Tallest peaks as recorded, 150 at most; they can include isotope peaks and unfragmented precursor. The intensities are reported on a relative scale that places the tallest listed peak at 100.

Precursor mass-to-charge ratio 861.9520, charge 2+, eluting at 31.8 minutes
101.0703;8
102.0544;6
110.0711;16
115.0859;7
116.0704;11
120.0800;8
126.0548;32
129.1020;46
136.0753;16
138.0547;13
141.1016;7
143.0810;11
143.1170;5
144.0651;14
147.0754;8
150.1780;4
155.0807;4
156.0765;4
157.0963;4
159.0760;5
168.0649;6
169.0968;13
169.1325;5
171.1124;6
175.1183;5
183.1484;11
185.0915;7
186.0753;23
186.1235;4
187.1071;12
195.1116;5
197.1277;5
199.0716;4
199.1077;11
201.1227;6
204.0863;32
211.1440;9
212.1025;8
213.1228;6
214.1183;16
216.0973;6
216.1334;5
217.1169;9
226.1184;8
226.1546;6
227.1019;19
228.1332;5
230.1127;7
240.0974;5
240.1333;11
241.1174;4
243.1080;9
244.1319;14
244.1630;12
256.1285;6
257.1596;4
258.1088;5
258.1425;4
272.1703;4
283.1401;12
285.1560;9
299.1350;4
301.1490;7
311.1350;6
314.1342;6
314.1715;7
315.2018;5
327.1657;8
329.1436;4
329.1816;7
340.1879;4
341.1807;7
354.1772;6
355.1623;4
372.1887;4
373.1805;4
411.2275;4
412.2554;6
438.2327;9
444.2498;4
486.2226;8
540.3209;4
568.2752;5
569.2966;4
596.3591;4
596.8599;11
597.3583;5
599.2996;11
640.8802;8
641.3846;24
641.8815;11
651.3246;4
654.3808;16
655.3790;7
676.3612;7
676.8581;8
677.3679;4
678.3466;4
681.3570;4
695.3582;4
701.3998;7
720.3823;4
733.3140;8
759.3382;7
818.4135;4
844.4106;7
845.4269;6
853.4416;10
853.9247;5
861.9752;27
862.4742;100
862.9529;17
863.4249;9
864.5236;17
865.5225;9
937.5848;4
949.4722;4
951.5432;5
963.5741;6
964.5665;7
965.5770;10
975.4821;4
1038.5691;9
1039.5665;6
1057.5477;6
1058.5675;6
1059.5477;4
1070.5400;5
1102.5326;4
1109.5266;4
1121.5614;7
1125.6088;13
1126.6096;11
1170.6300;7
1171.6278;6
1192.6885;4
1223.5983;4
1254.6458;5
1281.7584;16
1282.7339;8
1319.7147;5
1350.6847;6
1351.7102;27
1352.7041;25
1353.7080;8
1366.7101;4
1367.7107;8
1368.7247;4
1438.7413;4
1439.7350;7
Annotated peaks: y2 +PK = 244.1630, y3 +A = 315.2018, y4 +E = 444.2498, y6 +PI = 654.3808, y8 +PL = 864.5236, y9 +S = 951.5432, y10 +S = 1038.5691, y11 +S = 1125.6088, y12 +E = 1254.6458, y13 +P = 1351.7102, y13 2+ = 676.3612, y14 +S = 1438.7413, b2 +AA = 143.0810, b3 +A = 214.1183, b4 +A = 285.1560, b5 +S = 372.1887, y1-H2O = 129.1020, y2-H2O = 226.1546, b5-H2O = 354.1772, a2 = 115.0859, a3 = 186.1235, a4 = 257.1596, precursor-NH3 2+ = 853.4416, imm(E) = 102.0544, y6 13C = 655.3790, y13 2+ 13C = 676.8581, y8 13C = 865.5225, y10 13C = 1039.5665, y11 13C = 1126.6096, y13 13C = 1352.7041, y13 13C2 = 1353.7080
Call: AAAASPESSSPLPIEAPK
Estimated confidence: high, 99%
Mods: none | Elemental formula: C75H123N19O27 | Calculated mass: 1721.8836 Da | Protein match: Cytochrome c oxidase copper chaperone (LOC103516234, A0A1S3DCX4) | Position in protein: 6-23 | Stretches of unproven order: P11-L12, P13-I14, P17-K18

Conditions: In terms of species, the sample is from Diaphorina citri. The study develops methods to extract endogenous peptides from the Asian citrus psyllid, the insect vector of the bacteria causing Huanglongbing, and describes its native peptidome with a focus on candidate neuropeptides. Phenol, chloroform/methanol and TCA/acetone extraction methods were compared. Was there a digestion step? No, the peptides were measured without protease treatment. These spectra were measured on Orbitrap Fusion Lumos.